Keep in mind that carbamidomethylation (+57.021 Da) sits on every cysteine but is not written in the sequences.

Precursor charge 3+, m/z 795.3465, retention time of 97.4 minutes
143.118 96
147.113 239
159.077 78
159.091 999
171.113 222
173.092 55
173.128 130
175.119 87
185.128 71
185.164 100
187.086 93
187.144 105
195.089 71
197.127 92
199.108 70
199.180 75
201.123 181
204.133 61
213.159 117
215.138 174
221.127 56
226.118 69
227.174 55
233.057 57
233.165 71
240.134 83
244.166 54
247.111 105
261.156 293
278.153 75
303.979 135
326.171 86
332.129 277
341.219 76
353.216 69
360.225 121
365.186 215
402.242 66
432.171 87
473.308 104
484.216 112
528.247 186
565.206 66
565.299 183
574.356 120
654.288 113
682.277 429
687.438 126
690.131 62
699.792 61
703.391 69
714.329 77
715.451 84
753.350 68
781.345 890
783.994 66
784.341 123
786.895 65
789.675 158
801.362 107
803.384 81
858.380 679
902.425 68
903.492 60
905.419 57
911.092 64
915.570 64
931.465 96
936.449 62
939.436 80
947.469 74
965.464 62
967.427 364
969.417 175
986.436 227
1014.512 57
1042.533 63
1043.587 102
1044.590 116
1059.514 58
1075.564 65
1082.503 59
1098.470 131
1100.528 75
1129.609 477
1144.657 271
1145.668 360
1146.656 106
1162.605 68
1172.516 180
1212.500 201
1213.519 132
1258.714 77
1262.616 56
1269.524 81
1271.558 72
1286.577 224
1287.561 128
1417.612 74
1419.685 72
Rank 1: HGTDDGVVWMNWQGSWYSMK (99%)
Mods: none
Elemental formula: C107H146N28O31S2
Monoisotopic mass: 2383.0150 Da
Mass error: +1.1 ppm
Matched intensity: 47%
Backbone bonds with an ion: 14 of 19
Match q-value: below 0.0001
Protein match: Fibrinogen beta chain (FGB, P02676)
Protein positions: 436-455
Neutral mass: 2383.018 Da
Order taken from the database: H1-G2, T3-V7
Ions assigned:
ion	m/z
y1	147.113
y2	278.153
y3	365.186
y4	528.247
y5	714.329
y6	801.362
y7	858.380
y8	986.436
y9	1172.516
y10	1286.577
y11	1417.612
b2	195.089
b7	682.277
b8	781.345
b9	967.427
b9++	484.216
b10	1098.470
b11	1212.500
b12++	699.792
y6-NH3	784.341
y8-NH3	969.417
y10-NH3	1269.524
b6-H2O	565.206
a7	654.288
a8	753.350
a9	939.436
parent-NH3+++	789.675
int(GT)	159.077
int(WMN)	432.171
immonium W	159.091

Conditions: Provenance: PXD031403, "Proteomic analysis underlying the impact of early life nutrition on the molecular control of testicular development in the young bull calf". The material is from Bos taurus. Enzyme: trypsin. Acquired on Q Exactive with HCD.